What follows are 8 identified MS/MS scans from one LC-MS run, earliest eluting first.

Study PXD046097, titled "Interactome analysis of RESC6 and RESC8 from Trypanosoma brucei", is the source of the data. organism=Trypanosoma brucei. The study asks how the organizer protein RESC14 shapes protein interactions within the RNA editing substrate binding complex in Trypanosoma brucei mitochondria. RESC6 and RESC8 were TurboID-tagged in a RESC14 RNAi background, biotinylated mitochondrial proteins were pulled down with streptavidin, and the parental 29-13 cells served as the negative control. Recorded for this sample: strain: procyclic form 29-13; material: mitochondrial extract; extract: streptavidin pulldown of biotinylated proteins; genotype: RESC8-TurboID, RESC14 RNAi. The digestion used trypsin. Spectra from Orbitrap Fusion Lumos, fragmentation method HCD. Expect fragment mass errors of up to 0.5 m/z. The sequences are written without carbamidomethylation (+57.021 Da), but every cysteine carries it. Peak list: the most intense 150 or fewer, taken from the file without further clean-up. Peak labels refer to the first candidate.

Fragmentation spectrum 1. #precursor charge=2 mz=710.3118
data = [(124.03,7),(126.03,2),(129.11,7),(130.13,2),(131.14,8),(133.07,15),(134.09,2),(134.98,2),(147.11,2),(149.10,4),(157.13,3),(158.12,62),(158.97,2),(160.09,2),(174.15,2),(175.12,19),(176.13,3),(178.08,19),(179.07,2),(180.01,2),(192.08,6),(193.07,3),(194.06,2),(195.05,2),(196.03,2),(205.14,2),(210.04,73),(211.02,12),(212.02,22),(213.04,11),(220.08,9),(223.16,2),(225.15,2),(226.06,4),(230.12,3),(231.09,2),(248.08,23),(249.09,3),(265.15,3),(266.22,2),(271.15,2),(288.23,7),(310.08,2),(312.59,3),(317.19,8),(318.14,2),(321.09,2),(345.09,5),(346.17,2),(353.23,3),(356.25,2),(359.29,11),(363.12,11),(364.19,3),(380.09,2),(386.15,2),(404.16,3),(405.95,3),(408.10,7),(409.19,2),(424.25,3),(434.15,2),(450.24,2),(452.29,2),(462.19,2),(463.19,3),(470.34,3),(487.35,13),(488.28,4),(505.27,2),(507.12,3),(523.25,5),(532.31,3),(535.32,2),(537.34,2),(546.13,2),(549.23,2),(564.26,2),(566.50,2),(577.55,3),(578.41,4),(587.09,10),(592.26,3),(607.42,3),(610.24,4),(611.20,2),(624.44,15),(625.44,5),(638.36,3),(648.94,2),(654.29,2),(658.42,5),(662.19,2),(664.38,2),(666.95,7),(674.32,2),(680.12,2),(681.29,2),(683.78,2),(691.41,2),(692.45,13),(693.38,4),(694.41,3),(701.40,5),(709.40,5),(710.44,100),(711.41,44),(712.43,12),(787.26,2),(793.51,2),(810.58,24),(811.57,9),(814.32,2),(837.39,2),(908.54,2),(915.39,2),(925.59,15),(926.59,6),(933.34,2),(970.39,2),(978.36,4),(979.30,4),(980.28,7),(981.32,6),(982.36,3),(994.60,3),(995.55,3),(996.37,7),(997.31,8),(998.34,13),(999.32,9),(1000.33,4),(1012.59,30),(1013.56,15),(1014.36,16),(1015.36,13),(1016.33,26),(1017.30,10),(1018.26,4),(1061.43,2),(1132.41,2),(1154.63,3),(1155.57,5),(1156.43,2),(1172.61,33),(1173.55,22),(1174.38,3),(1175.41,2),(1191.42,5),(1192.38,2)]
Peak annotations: 157.13 y1-H2O; 158.12 y1-NH3; 175.12 y1; 220.08 a2; 230.12 b2-H2O; 248.08 b2; 288.23 y2; 359.29 y3; 408.10 b3; 409.19 b3 isotope; 470.34 y4-NH3; 487.35 y4; 488.28 y4 isotope; 587.09 y10^2; 592.26 b5-H2O; 607.42 y5-NH3; 610.24 b5; 611.20 b5 isotope; 624.44 y5; 625.44 y5 isotope; 666.95 y11^2; 793.51 y7-NH3; 810.58 y7; 811.57 y7 isotope; 908.54 y8-NH3; 915.39 b8-H2O; 925.59 y8; 926.59 y8 isotope; 933.34 b8; 994.60 y9-H2O; 1012.59 y9; 1013.56 y9 isotope; 1061.43 b9; 1132.41 b10; 1154.63 y10-H2O; 1155.57 y10-NH3; 1156.43 y10-NH3 isotope; 1172.61 y10; 1173.55 y10 isotope
Proposed peptides:
* SCCSDVSHQALR (almost certain)
PTMs: only the fixed ones
Precursor neutral mass: 1418.609 Da

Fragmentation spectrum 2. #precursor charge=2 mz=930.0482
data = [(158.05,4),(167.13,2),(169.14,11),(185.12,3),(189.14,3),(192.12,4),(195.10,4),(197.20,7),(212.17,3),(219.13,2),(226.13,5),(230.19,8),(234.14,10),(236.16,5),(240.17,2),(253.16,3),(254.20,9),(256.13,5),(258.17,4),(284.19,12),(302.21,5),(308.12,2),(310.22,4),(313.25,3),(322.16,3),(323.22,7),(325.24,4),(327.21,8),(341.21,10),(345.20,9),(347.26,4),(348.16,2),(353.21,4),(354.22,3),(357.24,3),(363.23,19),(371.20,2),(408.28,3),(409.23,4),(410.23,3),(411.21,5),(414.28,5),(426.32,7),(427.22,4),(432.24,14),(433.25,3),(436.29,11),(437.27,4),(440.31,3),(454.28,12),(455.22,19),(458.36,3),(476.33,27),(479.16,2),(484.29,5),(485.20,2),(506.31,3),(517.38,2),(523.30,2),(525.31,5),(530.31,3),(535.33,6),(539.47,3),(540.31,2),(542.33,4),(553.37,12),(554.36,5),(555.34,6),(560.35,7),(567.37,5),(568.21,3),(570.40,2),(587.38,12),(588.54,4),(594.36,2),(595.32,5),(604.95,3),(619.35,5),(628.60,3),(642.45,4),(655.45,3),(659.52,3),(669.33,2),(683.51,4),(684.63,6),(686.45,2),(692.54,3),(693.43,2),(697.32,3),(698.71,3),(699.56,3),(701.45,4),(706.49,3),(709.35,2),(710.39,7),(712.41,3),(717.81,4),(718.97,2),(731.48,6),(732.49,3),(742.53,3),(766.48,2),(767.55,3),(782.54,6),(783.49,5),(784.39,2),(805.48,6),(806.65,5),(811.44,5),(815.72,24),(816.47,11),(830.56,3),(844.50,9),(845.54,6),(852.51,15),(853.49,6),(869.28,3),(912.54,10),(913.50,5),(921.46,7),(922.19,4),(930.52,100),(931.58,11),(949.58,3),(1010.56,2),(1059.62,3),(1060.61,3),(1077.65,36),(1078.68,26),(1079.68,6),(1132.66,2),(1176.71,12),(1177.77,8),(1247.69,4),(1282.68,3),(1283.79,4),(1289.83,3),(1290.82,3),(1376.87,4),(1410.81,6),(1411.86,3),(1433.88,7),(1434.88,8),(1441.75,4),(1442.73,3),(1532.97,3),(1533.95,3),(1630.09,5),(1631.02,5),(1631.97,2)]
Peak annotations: 212.17 b2-H2O; 230.19 b2; 234.14 y2; 310.22 b3-NH3; 327.21 b3; 347.26 y3; 408.28 b4-H2O; 409.23 b4-NH3; 426.32 b4; 484.29 y4; 539.47 y10^2; 542.33 a6; 553.37 b6-NH3; 554.36 b6-NH3 isotope; 555.34 y5; 570.40 b6; 655.45 a7; 683.51 b7; 782.54 b8; 815.72 y16^2; 852.51 y8; 853.49 y8 isotope; 1059.62 y10-H2O; 1077.65 y10; 1078.68 y10 isotope; 1176.71 y11; 1177.77 y11 isotope; 1289.83 y12; 1376.87 y13; 1433.88 y14; 1434.88 y14 isotope; 1532.97 y15; 1533.95 y15 isotope; 1630.09 y16; 1631.02 y16 isotope
Proposed peptides:
* TKPVGSIVPKPAEAHLSK (almost certain)
PTMs: none
Precursor neutral mass: 1858.082 Da

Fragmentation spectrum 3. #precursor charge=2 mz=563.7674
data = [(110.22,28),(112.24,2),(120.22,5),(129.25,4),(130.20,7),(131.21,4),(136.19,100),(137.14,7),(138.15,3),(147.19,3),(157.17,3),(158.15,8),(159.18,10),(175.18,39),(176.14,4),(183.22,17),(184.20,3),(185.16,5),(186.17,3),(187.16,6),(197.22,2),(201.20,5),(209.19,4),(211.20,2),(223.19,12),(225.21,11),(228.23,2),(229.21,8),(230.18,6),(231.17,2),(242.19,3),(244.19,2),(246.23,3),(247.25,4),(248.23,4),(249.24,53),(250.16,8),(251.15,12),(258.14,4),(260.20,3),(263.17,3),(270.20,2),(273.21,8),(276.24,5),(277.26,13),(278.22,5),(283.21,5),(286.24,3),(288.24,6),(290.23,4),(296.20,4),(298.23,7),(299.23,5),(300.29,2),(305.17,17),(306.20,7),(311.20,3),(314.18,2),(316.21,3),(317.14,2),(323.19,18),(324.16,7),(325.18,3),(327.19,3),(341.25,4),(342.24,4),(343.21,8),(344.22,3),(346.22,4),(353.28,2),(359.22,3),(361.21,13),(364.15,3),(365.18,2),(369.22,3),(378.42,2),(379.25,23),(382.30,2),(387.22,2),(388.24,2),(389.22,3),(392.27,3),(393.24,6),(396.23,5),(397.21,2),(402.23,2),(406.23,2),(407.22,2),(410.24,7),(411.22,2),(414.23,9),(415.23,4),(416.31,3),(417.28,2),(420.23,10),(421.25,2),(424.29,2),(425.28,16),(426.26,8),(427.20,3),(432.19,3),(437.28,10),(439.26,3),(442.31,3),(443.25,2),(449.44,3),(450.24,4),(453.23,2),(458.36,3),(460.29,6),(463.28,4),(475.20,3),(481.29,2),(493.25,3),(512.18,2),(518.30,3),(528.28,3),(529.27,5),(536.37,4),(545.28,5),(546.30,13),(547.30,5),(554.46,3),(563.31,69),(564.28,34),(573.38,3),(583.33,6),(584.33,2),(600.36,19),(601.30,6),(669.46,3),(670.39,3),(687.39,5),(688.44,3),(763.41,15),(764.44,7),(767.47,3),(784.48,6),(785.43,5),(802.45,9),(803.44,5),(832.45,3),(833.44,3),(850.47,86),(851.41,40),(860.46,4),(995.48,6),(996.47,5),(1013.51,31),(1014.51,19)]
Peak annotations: 120.22 immonium F; 136.19 immonium Y; 175.18 y1; 249.24 a2; 273.21 y2-NH3; 277.26 b2; 290.23 y2; 346.22 b3-H2O; 420.23 y3-NH3; 421.25 y3-NH3 isotope; 437.28 y3; 583.33 y4-NH3; 584.33 y4-NH3 isotope; 600.36 y4; 601.30 y4 isotope; 763.41 y5; 764.44 y5 isotope; 832.45 y6-H2O; 833.44 y6-NH3; 850.47 y6; 851.41 y6 isotope; 995.48 y7-H2O; 1013.51 y7; 1014.51 y7 isotope
Proposed peptides:
* IYSYYFDR (almost certain)
PTMs: none
Precursor neutral mass: 1125.520 Da

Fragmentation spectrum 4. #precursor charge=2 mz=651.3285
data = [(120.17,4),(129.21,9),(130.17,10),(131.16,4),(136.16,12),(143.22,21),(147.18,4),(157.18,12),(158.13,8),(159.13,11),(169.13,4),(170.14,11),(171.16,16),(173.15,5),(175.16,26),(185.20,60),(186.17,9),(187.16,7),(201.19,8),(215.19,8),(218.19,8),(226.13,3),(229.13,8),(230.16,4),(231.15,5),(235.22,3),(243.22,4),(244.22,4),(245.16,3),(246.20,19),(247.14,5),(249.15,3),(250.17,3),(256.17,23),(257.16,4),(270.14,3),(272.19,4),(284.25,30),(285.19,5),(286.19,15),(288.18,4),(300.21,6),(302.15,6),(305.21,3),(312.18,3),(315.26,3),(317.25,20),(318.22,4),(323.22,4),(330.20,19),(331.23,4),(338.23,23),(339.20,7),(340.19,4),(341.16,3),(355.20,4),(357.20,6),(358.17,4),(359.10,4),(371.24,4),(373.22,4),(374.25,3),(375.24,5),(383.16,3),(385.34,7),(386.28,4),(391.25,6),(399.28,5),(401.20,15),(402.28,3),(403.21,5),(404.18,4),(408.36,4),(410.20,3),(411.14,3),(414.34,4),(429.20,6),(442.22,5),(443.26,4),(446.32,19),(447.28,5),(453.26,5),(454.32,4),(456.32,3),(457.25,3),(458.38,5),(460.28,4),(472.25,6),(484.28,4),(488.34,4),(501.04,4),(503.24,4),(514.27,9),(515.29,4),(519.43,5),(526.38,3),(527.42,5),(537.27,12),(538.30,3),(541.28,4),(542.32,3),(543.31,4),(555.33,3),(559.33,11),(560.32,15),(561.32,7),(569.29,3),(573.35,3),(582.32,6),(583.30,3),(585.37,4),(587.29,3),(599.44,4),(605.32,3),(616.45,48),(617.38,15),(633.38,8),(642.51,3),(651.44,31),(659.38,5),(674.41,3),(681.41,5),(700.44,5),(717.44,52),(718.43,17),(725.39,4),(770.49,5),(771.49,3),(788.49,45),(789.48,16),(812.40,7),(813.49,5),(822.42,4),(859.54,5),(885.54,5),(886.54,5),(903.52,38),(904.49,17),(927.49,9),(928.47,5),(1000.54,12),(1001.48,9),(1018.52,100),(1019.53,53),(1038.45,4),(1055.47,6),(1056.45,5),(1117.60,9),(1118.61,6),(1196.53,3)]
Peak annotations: 157.18 a2 or y1-H2O; 175.16 y1; 185.20 b2; 246.20 y2; 256.17 a3; 284.25 b3; 317.25 y3; 371.24 a4; 399.28 b4; 446.32 y4; 447.28 y4 isotope; 514.27 b5; 515.29 b5 isotope; 559.33 y5; 585.37 b6; 616.45 y6; 617.38 y6 isotope; 700.44 y7-NH3; 717.44 y7; 718.43 y7 isotope; 725.39 b8-H2O; 770.49 y8-H2O; 788.49 y8; 789.48 y8 isotope; 885.54 y9-H2O; 903.52 y9; 904.49 y9 isotope; 1000.54 y10-H2O; 1018.52 y10; 1019.53 y10 isotope; 1117.60 y11; 1118.61 y11 isotope
Proposed peptides:
* (ac)-AAVDDATGLEAAR (almost certain)
PTMs: acetylation on the N-terminus
Precursor neutral mass: 1300.642 Da

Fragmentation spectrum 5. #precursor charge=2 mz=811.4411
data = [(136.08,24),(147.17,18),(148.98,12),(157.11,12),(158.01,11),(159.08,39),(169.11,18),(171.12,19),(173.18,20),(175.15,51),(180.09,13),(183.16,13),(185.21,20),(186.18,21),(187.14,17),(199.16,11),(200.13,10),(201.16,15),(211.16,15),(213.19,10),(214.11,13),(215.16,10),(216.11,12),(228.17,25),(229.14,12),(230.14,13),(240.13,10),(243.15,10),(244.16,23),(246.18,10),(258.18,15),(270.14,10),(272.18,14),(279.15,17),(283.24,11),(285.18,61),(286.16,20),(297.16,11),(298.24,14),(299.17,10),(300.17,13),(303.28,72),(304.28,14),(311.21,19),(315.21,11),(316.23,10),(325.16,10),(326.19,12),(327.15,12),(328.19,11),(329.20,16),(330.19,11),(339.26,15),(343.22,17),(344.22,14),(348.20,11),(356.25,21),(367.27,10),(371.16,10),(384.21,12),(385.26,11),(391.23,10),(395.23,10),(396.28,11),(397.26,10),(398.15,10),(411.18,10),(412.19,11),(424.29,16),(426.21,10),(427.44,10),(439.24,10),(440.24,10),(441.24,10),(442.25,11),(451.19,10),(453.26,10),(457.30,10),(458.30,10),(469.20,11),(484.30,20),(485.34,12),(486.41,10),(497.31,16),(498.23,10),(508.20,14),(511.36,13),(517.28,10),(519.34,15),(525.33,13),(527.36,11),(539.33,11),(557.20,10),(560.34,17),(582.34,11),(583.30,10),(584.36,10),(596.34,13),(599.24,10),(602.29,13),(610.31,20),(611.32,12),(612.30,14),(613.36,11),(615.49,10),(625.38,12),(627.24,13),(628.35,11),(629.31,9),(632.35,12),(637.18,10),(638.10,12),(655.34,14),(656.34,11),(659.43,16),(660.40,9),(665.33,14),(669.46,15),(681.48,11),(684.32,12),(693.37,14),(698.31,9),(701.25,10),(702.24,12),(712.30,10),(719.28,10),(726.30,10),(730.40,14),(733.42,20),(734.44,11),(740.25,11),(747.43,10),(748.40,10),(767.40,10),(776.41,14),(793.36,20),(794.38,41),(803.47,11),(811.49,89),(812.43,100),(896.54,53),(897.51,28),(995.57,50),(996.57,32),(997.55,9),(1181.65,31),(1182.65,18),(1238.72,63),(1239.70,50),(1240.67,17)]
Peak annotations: 136.08 immonium Y; 157.11 y1-H2O; 159.08 immonium W; 171.12 b2; 175.15 y1; 285.18 b3; 303.28 y2; 356.25 a4; 367.27 b4-NH3; 384.21 b4; 424.29 b5-NH3; 441.24 b5; 519.34 y4; 610.31 b6-NH3; 632.35 y5; 733.42 y6; 734.44 y6 isotope; 896.54 y7; 897.51 y7 isotope; 995.57 y8; 996.57 y8 isotope; 1181.65 y9; 1182.65 y9 isotope; 1238.72 y10; 1239.70 y10 isotope
Proposed peptides:
* LGNVGWVYTITDKR (almost certain)
PTMs: none
Precursor neutral mass: 1620.868 Da

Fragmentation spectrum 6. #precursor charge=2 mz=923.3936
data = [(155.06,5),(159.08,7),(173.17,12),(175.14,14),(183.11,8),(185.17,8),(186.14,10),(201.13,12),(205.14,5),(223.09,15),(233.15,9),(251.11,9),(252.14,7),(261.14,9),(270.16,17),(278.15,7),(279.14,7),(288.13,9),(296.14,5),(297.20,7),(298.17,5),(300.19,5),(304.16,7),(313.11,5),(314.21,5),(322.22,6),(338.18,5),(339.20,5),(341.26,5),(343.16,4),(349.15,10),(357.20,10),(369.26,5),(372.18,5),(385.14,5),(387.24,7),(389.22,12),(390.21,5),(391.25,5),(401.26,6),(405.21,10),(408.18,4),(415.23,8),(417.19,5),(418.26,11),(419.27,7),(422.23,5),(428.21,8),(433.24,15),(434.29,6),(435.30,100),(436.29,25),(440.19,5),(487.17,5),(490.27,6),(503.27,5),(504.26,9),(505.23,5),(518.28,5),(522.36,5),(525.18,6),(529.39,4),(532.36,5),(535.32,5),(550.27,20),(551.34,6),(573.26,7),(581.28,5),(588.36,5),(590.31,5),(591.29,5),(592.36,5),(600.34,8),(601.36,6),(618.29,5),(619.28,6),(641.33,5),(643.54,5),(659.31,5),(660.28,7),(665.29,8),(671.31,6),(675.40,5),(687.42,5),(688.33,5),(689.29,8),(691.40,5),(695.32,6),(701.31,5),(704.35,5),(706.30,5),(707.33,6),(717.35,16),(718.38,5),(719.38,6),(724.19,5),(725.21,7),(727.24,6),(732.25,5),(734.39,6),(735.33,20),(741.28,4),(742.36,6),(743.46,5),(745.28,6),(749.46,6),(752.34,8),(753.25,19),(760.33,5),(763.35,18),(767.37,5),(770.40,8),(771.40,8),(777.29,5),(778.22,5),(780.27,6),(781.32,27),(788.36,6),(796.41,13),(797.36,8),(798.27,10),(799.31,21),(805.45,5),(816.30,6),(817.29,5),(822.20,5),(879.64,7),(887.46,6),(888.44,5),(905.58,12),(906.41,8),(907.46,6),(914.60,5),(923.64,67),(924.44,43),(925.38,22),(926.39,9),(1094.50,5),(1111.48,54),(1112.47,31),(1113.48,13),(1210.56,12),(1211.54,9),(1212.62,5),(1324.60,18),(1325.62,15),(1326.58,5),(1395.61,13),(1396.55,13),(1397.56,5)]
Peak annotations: 159.08 immonium W; 173.17 a2; 175.14 y1; 183.11 b2-H2O; 201.13 b2; 270.16 b3-H2O; 288.13 b3; 338.18 y2; 418.26 y3-NH3; 433.24 b4-H2O; 434.29 b4-H2O isotope; 435.30 y3; 436.29 y3 isotope; 504.26 b5-H2O; 522.36 b5; 550.27 y4; 551.34 y4 isotope; 618.29 b6-H2O; 619.28 b6-NH3; 665.29 y5; 717.35 b7-H2O; 735.33 b7; 796.41 y6; 797.36 y6 isotope; 1111.48 y8; 1112.47 y8 isotope; 1210.56 y9; 1211.54 y9 isotope; 1324.60 y10; 1325.62 y10 isotope; 1395.61 y11; 1396.55 y11 isotope
Proposed peptides:
* EASYANVWEMDDPYR (almost certain)
PTMs: none
Precursor neutral mass: 1844.773 Da

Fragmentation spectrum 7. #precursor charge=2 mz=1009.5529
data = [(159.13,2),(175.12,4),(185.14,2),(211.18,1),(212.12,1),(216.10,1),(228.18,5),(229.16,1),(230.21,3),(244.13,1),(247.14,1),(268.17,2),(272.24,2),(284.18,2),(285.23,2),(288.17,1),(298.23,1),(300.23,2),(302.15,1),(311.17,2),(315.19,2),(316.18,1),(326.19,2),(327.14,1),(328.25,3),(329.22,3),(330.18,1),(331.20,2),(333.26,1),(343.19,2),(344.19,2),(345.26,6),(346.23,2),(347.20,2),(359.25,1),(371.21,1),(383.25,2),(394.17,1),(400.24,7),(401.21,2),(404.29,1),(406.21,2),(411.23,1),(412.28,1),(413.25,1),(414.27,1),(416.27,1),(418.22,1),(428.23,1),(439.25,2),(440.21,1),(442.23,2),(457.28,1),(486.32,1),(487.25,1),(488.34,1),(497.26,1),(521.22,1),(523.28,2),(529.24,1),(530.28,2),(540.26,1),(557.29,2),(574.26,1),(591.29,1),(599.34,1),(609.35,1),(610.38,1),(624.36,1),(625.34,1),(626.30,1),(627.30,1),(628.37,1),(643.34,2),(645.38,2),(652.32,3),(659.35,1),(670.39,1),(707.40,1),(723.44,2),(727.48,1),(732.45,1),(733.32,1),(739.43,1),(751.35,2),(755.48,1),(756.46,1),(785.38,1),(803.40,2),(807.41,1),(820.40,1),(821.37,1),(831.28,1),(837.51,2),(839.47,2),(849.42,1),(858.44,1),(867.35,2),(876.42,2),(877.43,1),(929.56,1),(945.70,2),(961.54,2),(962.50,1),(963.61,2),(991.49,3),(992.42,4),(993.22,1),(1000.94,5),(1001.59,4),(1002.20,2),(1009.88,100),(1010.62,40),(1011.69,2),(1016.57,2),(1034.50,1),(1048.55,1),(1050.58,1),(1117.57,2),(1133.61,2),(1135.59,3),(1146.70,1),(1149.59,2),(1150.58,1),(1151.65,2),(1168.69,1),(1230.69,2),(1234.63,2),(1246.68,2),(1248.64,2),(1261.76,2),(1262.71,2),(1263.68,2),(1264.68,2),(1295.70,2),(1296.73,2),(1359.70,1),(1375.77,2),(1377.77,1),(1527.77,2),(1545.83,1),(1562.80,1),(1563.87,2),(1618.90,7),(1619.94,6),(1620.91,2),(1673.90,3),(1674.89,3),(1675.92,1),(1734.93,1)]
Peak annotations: 175.12 y1; 228.18 y2-H2O; 268.17 b2-NH3; 285.23 b2; 328.25 y3-NH3; 345.26 y3; 383.25 b3-NH3; 400.24 b3; 401.21 b3 isotope; 442.23 y4-H2O; 497.26 b4; 530.28 y5-NH3; 610.38 b5; 707.40 y6; 723.44 b6; 803.40 y7-NH3; 820.40 y7; 945.70 y16^2; 1000.94 p-H2O^2; 1149.59 y10-H2O; 1295.70 y11; 1296.73 y11 isotope; 1618.90 y14; 1619.94 y14 isotope; 1673.90 b14; 1674.89 b14 isotope
Proposed peptides:
* KRDPLLQFSLLCSDVAR (almost certain)
PTMs: only the fixed ones
Precursor neutral mass: 2017.091 Da

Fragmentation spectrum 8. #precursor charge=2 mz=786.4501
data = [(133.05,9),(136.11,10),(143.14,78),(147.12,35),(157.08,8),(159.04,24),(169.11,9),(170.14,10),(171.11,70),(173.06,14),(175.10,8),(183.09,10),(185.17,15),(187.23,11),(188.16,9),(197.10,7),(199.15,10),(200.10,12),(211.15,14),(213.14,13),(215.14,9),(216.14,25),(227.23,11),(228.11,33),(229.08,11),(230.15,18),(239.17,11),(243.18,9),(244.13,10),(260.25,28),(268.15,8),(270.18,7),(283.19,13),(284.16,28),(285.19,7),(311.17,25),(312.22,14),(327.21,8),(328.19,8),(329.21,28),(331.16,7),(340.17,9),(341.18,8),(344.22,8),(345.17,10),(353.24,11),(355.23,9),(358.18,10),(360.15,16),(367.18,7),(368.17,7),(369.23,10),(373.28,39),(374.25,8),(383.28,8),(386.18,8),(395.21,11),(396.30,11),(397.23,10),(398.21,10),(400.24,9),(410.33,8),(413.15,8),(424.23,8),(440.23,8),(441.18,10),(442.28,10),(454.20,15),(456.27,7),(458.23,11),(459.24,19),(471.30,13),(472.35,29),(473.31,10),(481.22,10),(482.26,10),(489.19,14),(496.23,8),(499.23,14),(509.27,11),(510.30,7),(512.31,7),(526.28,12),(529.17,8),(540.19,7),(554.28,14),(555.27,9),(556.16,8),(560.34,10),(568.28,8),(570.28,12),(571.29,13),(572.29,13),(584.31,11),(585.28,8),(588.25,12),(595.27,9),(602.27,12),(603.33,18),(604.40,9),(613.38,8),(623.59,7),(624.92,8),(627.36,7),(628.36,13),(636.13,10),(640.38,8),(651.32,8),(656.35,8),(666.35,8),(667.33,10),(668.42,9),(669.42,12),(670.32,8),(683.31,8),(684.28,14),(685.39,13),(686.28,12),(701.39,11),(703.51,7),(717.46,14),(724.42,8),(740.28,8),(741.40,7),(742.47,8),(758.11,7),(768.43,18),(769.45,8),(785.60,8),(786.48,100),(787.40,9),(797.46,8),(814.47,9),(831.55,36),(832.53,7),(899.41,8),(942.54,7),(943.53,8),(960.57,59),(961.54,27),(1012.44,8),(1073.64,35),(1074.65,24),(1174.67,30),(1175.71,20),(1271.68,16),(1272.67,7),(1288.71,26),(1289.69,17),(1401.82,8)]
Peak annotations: 143.14 a2; 147.12 y1; 171.11 b2; 243.18 y2-NH3; 260.25 y2; 284.16 b3; 355.23 y3-H2O; 373.28 y3; 374.25 y3 isotope; 398.21 b4; 471.30 a5; 472.35 y4; 473.31 y4 isotope; 499.23 b5; 595.27 b6-NH3; 603.33 y5; 604.40 y5 isotope; 717.46 y6; 724.42 b7-NH3; 814.47 y7-NH3; 831.55 y7; 832.53 y7 isotope; 942.54 y8-H2O; 943.53 y8-NH3; 960.57 y8; 961.54 y8 isotope; 1073.64 y9; 1074.65 y9 isotope; 1174.67 y10; 1175.71 y10 isotope; 1271.68 y11-NH3; 1272.67 y11-NH3 isotope; 1288.71 y11; 1289.69 y11 isotope; 1401.82 y12
Proposed peptides:
* AVLNTLENNMVLLK (almost certain)
PTMs: none
Precursor neutral mass: 1570.886 Da